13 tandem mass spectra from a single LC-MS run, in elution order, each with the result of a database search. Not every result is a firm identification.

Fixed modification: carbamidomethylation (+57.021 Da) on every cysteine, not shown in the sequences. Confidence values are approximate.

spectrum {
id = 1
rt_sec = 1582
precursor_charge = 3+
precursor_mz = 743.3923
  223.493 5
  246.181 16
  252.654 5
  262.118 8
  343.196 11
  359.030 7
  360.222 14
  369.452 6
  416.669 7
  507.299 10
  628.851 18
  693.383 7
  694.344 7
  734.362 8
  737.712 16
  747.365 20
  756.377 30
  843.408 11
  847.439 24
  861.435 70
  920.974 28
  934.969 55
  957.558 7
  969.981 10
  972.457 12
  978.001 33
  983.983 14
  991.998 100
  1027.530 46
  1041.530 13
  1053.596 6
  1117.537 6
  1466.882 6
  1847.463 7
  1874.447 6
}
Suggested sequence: RGHVYTEEQRPGTPLFNVK 90%
Intensity explained: 70%
Organism: Aspergillus brasiliensis
Observed mass: 2227.155 Da
Identified fragments: y2 246.18, FN internal 262.12, y3-NH3 343.20, y3 360.22, y4 507.30, y11++ 628.85, y12++ 693.38, parent-NH3+++ 737.71, b13-H2O++ 747.37, b13++ 756.38, b7 843.41, b15++ 861.44, b16++ 934.97, b8 972.46, b17++ 992.00, y18-H2O++ 1027.53, b18++ 1041.53

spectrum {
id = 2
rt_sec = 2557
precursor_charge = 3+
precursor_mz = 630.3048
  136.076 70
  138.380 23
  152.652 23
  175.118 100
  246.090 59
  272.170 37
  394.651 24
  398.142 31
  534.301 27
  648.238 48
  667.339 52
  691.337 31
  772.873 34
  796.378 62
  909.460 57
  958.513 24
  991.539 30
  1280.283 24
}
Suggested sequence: MNVYFNEASGNKYVPR 90%
Intensity explained: 47%
Organism: Aspergillus brasiliensis
Observed mass: 1887.893 Da
Identified fragments: immonium Y 136.08, y1 175.12, b2 246.09, y2 272.17, y4 534.30, y12++ 691.34, y13++ 772.87

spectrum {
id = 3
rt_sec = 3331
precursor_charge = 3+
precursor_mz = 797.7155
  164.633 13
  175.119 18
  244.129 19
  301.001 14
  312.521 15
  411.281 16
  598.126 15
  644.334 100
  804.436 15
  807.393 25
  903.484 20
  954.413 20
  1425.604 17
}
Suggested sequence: KDLYGNIVMSGGTTM(+15.99)YPGISDR 55%; KDLYGNIVM(+15.99)SGGTTMYPGISDR 35%
Positional isomers that this scan does not fully resolve.
Organism: Aspergillus brasiliensis
Observed mass: 2390.125 Da
Identified fragments under the best match: y1 175.12, b2 244.13, y6 644.33, b7 804.44, y7 807.39, b8 903.48

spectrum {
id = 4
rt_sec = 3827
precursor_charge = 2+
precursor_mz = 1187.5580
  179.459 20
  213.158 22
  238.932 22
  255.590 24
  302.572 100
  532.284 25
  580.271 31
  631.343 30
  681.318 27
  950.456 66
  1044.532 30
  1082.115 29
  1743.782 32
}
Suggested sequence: VLFDGVVEYEDGTPATTSQM(+15.99)AK 90%
Intensity explained: 57%
Organism: Aspergillus brasiliensis
Observed mass: 2373.101 Da
Identified fragments: b2 213.16, b5 532.28, y5 580.27, b6 631.34, y6 681.32, y9 950.46, y11-CH4SO 1044.53, y16 1743.78

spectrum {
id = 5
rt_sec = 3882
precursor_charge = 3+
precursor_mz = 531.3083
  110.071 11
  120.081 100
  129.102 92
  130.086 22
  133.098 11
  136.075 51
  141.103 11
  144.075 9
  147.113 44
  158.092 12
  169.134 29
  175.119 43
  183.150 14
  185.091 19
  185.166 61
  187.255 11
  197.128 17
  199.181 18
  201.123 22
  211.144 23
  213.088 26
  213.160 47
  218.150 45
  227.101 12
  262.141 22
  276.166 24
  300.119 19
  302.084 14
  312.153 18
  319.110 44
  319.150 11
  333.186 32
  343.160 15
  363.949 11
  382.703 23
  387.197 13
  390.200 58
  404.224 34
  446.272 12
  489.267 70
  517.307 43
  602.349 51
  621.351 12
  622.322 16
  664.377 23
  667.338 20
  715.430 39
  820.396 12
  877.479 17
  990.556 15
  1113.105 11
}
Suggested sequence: FKVYEPLLIVGADK 99%
Intensity explained: 46%
Organism: Aspergillus brasiliensis
Observed mass: 1590.903 Da
Identified fragments: immonium F 120.08, y1-H2O 129.10, y1-NH3 130.09, immonium Y 136.08, y1 147.11, y2 262.14, b2 276.17, VGAD internal 343.16, b6++ 382.70, y4 390.20, y5 489.27, y6 602.35, b5 667.34, y7 715.43, b7 877.48, b8 990.56

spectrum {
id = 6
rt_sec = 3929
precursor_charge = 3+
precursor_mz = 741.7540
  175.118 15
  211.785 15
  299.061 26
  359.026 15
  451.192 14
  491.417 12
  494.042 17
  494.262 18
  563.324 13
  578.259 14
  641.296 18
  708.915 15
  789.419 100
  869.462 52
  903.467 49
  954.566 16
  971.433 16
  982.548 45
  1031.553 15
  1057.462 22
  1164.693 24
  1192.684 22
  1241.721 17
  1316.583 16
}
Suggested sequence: ELREVIELPLKNPELFQR 90%
Intensity explained: 60%
Organism: Aspergillus brasiliensis
Observed mass: 2222.240 Da
Identified fragments: y1 175.12, y4 563.32, b12-H2O++ 708.92, y6 789.42, b7 869.46, y7 903.47, b8 982.55, y8 1031.55, a10 1164.69, b10 1192.68

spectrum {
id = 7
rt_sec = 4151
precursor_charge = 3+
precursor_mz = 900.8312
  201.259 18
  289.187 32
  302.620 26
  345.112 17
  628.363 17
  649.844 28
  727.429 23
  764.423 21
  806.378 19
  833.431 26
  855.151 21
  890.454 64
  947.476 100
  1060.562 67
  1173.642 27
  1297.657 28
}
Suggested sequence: KTLDAVVSAAQSGSIVIIGGGDTATVAAK 90%
Intensity explained: 76%
Organism: Aspergillus brasiliensis
Observed mass: 2699.472 Da
Identified fragments: y3 289.19, b6 628.36, b7 727.43, b16++ 764.42, y9 833.43, y10 890.45, y11 947.48, y12 1060.56, y13 1173.64, b14-H2O 1297.66

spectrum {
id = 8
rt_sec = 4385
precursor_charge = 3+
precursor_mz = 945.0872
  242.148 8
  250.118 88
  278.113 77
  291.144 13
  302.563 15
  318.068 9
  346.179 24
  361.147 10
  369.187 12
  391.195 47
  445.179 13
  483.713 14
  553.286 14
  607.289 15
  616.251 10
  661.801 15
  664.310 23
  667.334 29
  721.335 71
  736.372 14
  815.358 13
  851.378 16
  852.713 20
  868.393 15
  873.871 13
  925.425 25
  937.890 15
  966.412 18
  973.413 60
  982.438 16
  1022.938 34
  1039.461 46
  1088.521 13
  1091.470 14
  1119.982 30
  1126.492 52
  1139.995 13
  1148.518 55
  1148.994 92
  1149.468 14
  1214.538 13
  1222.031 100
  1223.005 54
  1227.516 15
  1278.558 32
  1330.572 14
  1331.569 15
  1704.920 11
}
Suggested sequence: NYIFGGHVAEYMEGLADDDEERFR 99%
Intensity explained: 54%
Organism: Aspergillus brasiliensis
Observed mass: 2832.240 Da
Identified fragments: GLA internal 242.15, a2 250.12, b2 278.11, b3 391.20, y7++ 483.71, y11++ 661.80, y5 736.37, y6 851.38, y22+++ 852.71, b16-NH3++ 868.39, b17-H2O++ 925.43, y15++ 937.89, y7 966.41, y16++ 973.41, y17++ 1022.94, b10 1088.52, y18++ 1091.47, y19++ 1119.98, y20-NH3++ 1140.00, y20++ 1148.52, y21++ 1222.03, y22++ 1278.56

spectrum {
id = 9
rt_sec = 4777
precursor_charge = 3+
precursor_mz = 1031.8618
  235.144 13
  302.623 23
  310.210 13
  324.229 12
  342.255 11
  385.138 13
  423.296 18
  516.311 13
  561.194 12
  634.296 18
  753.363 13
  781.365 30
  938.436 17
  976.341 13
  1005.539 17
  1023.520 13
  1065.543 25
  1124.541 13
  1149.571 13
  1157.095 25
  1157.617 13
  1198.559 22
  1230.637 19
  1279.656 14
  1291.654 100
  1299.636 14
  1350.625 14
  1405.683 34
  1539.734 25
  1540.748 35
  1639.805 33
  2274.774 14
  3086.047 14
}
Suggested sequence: YVYAHFPINVNIEKNPETGLYDVEIR 60%
Observed mass: 3092.564 Da
Identified fragments: a2 235.14, y4 516.31, b5 634.30, a6 753.36, b6 781.37, y9 1065.54, y20++ 1157.10, y21++ 1230.64, y11 1291.65, y12 1405.68

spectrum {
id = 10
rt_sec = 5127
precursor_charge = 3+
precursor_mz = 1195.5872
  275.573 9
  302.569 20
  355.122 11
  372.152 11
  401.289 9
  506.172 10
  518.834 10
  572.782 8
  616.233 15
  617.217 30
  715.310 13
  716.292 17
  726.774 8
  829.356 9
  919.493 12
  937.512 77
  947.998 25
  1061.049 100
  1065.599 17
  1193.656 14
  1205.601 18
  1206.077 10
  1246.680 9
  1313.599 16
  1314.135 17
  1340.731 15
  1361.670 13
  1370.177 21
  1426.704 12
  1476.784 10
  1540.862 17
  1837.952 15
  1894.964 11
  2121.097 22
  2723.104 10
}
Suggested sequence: QNEFDVIITDSSDPEGPAESLFQKPYFELLR 90%
Intensity explained: 76%
Organism: Aspergillus brasiliensis
Observed mass: 3583.740 Da
Identified fragments: b3-NH3 355.12, b3 372.15, y3 401.29, b5-H2O 616.23, b5-NH3 617.22, b6-H2O 715.31, b6-NH3 716.29, y15++ 919.49, y7 937.51, y16++ 948.00, y18++ 1061.05, y8 1065.60, y9 1193.66, y21++ 1205.60, y10 1340.73, y24-NH3++ 1361.67, y24++ 1370.18, y25++ 1426.70, y12 1540.86, y15 1837.95, y18 2121.10

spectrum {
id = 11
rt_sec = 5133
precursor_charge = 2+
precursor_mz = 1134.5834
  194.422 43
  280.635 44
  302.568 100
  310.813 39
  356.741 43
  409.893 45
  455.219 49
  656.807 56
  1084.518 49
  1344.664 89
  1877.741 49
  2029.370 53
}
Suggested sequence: KNPDLENLLFDEFFNTAIK 60%
Observed mass: 2267.152 Da
Identified fragments: b4 455.22, y9 1084.52, y11 1344.66

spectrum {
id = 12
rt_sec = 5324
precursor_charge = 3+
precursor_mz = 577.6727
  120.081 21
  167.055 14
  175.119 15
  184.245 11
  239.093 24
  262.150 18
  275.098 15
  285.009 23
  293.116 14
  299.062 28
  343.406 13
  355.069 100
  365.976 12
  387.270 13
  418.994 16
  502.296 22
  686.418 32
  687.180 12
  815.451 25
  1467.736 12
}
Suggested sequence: AFGTLILSIEALDVLR 90%
Intensity explained: 29%
Organism: Aspergillus brasiliensis
Observed mass: 1729.996 Da
Identified fragments: immonium F 120.08, y1 175.12, y3 387.27, y4 502.30, y6 686.42, y7 815.45

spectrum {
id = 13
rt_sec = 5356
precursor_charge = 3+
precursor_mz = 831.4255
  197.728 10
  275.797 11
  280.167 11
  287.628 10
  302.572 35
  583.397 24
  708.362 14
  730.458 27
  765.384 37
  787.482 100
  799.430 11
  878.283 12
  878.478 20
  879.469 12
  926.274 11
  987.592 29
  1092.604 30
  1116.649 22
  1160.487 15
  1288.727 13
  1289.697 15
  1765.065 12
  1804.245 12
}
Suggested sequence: SASASNLEEAMSVVESIGFPVIVR 60%
Observed mass: 2491.255 Da
Identified fragments: y5 583.40, y6 730.46, y7 787.48, y9 987.59, y10 1116.65, b12-H2O 1160.49
Apparently also in the isolation window: WTAINALDLGM(+15.99)PVTLIGEAVFSR/3 at m/z 830.77, with y7 765.38, y8 878.48, y10 1092.60, y12 1288.73

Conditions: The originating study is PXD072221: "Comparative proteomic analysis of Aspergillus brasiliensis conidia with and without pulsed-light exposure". Source species: Aspergillus brasiliensis CBS 101740. Conditions of this sample: strain: CBS 101740; material: conidia; treatment: pulsed light; dose: 1.24 J/cm2. The protein sample was treated with trypsin for digestion. Instrument = Q Exactive HF.